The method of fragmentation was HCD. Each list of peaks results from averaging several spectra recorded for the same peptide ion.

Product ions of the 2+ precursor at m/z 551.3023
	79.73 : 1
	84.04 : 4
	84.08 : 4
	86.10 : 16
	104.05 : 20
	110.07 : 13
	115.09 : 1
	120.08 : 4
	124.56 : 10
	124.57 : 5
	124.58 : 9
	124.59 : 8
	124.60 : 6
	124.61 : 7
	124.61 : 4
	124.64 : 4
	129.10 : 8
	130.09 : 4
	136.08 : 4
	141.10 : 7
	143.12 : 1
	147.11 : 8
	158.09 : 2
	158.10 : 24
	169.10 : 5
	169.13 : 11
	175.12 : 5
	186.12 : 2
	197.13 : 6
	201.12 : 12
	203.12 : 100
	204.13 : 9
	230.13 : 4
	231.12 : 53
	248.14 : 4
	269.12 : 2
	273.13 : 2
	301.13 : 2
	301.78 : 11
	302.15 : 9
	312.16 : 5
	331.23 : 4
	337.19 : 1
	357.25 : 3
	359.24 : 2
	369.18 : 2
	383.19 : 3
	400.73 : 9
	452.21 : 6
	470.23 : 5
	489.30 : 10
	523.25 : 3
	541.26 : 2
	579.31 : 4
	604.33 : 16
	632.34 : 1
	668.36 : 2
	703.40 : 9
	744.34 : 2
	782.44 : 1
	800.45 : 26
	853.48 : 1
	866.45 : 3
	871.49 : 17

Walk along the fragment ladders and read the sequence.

Precursor m/z 551.3023 at 2+ works out to 1100.590 Da neutral mass.

The y series goes from the C-terminus, and its starting value is water plus a proton (19.018):
y1 147.11: +128.09 = K
y2 204.13: +57.02 = G
y3 331.23: +127.10 = L/I(+14.02)
y5 489.30: +158.07 = a gap, perhaps A + S, or G + T
y6 604.33: +115.03 = D
y7 703.40: +99.07 = V
y8 800.45: +97.05 = P
y9 871.49: +71.04 = A
Remainder from the last y ion to MH+: 230.11 = a gap, perhaps E + T, or M + V

From the N-terminus, the b series, with one proton (1.007) as its origin:
b2 231.12: +230.11 = a gap, perhaps M + V
b3 302.15: +71.03 = A

Together the steps give [230.11]APVD[158.07]L(+14.02)GK, with each open stretch written as its mass. Leu and Ile weigh the same, so both are written L.

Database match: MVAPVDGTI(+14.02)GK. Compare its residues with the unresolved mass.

MV weighs 230.109, for the gap of 230.11.
GT weighs 158.069, for the gap of 158.07.
Total: 1100.590 Da calculated, 1100.590 Da from the precursor.

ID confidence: very high
Annotation:
- y1, 147.11
- y2, 204.13
- y3, 331.23
- y5, 489.30
- y6, 604.33
- y7, 703.40
- y8, 800.45
- y8²⁺, 400.73
- y9, 871.49
- b2, 231.12
- b3, 302.15
- y1-H2O, 129.10
- y1-NH3, 130.09
- y2-H2O, 186.12
- y8-H2O, 782.44
- y9-H2O, 853.48
- a2, 203.12
- AP-CO internal, 141.10
- AP internal, 169.10
- PV-CO internal, 169.13
- PV internal, 197.13
- PVD internal, 312.16
- PVDG internal, 369.18
- APVD internal, 383.19
- PVDGT internal, 470.23
- imm(K-NH3), 84.08
- imm(L/I), 86.10
- imm(M), 104.05